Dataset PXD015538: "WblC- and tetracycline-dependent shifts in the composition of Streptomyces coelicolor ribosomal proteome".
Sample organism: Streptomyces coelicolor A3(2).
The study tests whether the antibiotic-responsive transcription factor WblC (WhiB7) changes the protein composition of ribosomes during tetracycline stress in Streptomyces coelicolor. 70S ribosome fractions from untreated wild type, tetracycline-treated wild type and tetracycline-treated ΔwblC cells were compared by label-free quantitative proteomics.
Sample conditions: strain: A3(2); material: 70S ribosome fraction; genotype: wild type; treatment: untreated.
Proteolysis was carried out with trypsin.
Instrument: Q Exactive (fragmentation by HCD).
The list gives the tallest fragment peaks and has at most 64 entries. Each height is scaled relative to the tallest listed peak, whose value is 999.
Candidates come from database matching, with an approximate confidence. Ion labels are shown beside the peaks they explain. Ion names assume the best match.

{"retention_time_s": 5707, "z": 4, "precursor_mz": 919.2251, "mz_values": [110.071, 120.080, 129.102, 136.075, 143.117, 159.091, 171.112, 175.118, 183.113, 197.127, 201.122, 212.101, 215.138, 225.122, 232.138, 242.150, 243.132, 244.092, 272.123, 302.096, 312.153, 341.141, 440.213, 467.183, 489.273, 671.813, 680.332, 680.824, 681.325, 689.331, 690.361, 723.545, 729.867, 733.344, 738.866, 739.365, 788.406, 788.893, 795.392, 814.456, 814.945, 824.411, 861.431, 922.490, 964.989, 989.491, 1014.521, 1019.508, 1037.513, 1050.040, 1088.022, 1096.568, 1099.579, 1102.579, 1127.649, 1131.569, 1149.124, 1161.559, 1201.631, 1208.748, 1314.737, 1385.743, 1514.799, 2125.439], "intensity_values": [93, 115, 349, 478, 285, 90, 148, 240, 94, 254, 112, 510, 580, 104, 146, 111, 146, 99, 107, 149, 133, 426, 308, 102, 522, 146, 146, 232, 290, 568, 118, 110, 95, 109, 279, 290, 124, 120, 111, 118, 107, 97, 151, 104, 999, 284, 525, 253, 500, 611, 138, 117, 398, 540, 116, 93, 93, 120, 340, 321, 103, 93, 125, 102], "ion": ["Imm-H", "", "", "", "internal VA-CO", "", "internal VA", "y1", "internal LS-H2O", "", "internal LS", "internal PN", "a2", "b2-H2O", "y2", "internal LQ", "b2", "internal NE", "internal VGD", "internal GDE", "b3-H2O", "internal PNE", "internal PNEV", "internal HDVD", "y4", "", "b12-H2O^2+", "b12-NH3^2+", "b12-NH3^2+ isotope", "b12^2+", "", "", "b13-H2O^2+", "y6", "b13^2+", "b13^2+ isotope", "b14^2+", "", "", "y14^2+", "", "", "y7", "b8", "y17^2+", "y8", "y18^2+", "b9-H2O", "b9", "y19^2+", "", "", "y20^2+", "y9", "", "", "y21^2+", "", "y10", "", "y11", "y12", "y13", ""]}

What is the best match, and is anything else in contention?
ELSIKHDVDPNEVVAVGDEIEALVLQKEDKEGR (prob. 99%)

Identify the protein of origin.
Small ribosomal subunit protein bS1 (rpsA, Q9S2K5), residues 70 to 102.